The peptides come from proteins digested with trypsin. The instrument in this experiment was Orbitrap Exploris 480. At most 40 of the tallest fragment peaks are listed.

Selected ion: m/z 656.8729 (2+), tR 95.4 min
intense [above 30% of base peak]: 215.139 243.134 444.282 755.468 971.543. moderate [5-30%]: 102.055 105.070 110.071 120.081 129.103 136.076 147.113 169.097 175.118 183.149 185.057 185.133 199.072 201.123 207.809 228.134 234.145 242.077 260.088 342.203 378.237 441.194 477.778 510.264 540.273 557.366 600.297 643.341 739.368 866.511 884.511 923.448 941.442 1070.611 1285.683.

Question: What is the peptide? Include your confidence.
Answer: LEVSEPTLPISK, high, 99%

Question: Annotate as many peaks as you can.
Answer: [(147.113, "y1"), (234.145, "y2"), (444.282, "y4"), (557.366, "y5"), (755.468, "y7"), (378.237, "y7(2+)"), (884.511, "y8"), (971.543, "y9"), (1070.611, "y10"), (243.134, "b2"), (342.203, "b3"), (129.103, "y1-H2O"), (540.273, "b5-H2O"), (215.139, "a2"), (201.123, "int IS"), (102.055, "imm E")]